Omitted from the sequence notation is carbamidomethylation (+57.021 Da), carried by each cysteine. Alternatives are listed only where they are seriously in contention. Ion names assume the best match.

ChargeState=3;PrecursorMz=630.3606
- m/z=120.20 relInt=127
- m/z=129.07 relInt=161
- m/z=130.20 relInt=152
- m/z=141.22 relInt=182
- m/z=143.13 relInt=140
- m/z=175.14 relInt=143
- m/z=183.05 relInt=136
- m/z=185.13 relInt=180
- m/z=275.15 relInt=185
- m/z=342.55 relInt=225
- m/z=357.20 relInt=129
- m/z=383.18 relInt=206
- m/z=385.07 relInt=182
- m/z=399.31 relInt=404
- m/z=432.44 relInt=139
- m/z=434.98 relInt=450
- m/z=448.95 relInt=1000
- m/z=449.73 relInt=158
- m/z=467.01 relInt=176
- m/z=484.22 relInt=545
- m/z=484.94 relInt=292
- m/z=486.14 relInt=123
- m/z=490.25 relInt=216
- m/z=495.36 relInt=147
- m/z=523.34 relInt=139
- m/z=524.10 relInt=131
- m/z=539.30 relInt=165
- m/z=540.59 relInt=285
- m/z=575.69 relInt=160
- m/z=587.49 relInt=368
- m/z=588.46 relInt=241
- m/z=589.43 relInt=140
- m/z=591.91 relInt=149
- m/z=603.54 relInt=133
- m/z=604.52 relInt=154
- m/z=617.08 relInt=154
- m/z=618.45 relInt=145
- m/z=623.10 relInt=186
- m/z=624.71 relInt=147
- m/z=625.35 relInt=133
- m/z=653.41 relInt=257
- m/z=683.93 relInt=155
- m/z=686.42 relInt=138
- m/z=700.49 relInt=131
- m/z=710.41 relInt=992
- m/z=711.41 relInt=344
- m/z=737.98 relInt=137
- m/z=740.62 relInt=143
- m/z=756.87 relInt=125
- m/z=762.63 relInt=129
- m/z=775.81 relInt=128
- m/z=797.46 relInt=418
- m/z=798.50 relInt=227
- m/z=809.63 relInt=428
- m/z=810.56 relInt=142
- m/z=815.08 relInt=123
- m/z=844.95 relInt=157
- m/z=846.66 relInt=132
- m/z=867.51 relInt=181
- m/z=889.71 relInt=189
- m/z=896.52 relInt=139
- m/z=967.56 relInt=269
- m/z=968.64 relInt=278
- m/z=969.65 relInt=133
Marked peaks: 275.15 y3 +AGK, 490.25 y5 +TN, 653.41 y6 +Y, 710.41 y7 +G, 809.63 y8 +V, 603.54 y12++, 587.49 b5, 797.46 b7 +PI, 399.31 b7++, 896.52 b8 +V, 448.95 b8++, 967.56 b9 +A, 484.22 b9++, 700.49 b13++, 624.71 precursor-H2O+++, 711.41 y7 M+1, 798.50 b7 M+1, 810.56 y8 M+1
Peptide: ARVPYPIVALVGYTNAGK
How sure: 99%
Modifications: none; Chemical formula: C88H141N23O23; Calculated monoisotopic mass: 1888.0571 Da; Precursor mass error: +1.5 ppm; Bond coverage: 10 of 17; Protein match: GTPase HflX (hflX, A0A2N9AQC5); Location: 224-241; Residues the ladder does not order: A1-Y5, T14-N15, A16-K18

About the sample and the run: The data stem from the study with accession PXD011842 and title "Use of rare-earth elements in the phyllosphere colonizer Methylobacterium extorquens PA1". Source organism: Methylorubrum extorquens PA1. The proteins underwent trypsin digestion. Instrument = Orbitrap Fusion; fragmentation = HCD. The fragment scans are low resolution (about ±0.5 m/z).